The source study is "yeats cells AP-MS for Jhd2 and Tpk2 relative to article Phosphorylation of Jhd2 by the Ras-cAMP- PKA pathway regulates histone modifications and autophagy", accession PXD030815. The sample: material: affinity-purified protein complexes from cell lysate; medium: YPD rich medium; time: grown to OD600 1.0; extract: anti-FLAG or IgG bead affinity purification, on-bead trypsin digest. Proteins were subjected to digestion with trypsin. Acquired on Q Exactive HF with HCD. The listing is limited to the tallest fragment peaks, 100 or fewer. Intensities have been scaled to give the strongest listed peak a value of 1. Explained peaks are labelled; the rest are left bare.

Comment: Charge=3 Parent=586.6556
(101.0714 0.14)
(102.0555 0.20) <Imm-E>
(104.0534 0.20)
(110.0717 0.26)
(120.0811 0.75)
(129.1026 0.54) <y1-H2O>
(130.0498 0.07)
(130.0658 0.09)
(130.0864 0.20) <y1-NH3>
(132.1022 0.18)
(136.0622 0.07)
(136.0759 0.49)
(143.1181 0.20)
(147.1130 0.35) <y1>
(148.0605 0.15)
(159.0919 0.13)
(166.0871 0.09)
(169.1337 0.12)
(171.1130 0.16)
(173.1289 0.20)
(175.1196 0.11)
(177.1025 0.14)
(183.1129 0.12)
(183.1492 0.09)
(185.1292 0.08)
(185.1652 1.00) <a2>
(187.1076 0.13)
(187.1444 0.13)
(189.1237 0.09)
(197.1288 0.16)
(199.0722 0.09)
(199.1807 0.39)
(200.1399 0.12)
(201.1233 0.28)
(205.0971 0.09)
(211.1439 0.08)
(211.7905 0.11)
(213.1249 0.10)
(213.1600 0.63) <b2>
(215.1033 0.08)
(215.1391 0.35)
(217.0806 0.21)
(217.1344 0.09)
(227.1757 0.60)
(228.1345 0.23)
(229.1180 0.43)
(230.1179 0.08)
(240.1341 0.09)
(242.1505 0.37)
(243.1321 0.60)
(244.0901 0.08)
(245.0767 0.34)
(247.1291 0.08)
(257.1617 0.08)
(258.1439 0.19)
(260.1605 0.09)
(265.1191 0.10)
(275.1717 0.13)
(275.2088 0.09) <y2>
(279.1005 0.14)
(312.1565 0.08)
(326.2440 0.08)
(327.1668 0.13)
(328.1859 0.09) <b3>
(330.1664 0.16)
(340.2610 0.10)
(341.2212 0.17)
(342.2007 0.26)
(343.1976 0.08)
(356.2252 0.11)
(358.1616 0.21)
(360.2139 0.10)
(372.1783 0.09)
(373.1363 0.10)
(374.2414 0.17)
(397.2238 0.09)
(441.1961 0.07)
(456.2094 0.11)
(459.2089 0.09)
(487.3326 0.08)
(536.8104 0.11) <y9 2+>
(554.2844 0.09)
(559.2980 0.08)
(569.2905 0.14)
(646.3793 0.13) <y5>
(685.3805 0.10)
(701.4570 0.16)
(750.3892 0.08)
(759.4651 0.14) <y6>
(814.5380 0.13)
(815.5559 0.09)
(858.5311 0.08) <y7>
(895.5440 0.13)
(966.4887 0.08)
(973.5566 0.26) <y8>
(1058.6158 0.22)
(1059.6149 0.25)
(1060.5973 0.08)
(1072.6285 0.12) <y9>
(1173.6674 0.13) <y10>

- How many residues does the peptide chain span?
  16 residues long.

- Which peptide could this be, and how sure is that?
    VLDEGATVDVIEELKK	very high, 99%

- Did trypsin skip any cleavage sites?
  1 left uncut: after K15.